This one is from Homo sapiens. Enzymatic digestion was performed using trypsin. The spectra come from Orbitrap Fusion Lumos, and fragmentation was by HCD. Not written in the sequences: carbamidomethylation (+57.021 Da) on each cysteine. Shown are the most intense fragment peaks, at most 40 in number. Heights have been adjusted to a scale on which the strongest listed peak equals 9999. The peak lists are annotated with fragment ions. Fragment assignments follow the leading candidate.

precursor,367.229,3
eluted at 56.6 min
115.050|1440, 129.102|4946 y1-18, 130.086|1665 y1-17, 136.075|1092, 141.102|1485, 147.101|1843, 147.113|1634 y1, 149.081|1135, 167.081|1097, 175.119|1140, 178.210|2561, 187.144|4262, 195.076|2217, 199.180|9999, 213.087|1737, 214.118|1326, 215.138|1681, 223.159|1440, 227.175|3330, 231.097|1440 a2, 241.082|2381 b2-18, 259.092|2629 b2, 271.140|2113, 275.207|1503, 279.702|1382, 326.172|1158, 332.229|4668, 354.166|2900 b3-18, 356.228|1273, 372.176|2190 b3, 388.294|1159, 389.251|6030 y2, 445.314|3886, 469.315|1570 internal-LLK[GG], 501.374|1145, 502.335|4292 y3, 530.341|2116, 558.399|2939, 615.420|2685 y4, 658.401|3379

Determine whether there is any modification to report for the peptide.
Yes, a diglycine remnant of ubiquitin on K7.

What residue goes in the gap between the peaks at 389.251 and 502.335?
The separation is 113.084, consistent with leucine or isoleucine (L/I) at residue mass 113.084.

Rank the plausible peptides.
EELLLLK[GG]K (99%)